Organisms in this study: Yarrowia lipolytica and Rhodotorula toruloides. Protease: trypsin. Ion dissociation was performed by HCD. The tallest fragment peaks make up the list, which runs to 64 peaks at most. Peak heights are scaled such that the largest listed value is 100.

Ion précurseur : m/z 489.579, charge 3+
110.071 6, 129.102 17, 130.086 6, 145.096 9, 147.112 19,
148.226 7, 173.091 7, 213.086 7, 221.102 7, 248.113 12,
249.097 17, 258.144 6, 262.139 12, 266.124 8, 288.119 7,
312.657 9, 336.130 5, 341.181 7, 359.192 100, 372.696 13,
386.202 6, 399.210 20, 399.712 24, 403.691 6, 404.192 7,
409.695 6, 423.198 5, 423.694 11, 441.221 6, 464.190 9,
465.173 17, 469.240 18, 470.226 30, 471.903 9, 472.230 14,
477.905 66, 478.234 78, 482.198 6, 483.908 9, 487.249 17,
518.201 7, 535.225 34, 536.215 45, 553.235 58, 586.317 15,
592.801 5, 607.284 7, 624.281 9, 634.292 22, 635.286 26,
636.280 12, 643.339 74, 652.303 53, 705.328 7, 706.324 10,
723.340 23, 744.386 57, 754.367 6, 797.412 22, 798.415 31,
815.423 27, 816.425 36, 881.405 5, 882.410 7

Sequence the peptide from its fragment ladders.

A neutral mass of 1465.715 Da follows from the precursor at m/z 489.579 with charge 3+.

y series, C-terminal residue first, counted from water plus a proton (19.018):
y1 147.112: +128.094 = K
y2 262.139: +115.027 = D
y3 359.192: +97.053 = P
y4 487.249: +128.057 = Q
y5 586.317: +99.068 = V
y6 643.339: +57.022 = G
y7 744.386: +101.047 = T
y8 815.423: +71.037 = A
Taking the last y ion from MH+ leaves 651.30 = an unread stretch

b series, N-terminal end first, starting from the mass of a proton (1.007):
b2 266.124: +265.117 = a gap consistent with H + Q
b4 482.198: +216.074 = a gap consistent with D + T, or E + S
b5 553.235: +71.037 = A
b6 652.303: +99.068 = V
b7 723.340: +71.037 = A
b9 881.405: +158.065 = a gap consistent with A + S, or G + T

These singly charged ions give only part of the sequence: [265.117][216.074]AVATGVQPDK.

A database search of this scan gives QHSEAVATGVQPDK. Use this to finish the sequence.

265.117 = QH (calculated 265.117)
216.074 = SE (calculated 216.075)
Whole peptide: calculated 1465.716 Da, measured 1465.715.

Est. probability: 99%
Fragment matches: imm H (110.071), y1-H2O (129.102), y1-NH3 (130.086), internal AT-CO (145.096), y1 (147.112), internal AT (173.091), internal PD (213.086), b2-H2O (248.113), b2-NH3 (249.097), internal TGV (258.144), y2 (262.139), b2 (266.124), internal SEA (288.119), b3-NH3 (336.130), y3-H2O (341.181), y3 (359.192), y7++ (372.696), internal TGVQ (386.202), y8-H2O++ (399.210), b8-H2O++ (403.691), b4-H2O (464.190), b4-NH3 (465.173), y4-H2O (469.240), y4-NH3 (470.226), b4 (482.198), y4 (487.249), b5-H2O (535.225), b5 (553.235), y5 (586.317), b6-H2O (634.292), y6 (643.339), b6 (652.303), b7-H2O (705.328), b7 (723.340), y7 (744.386), y8-H2O (797.412), y8 (815.423), b9 (881.405)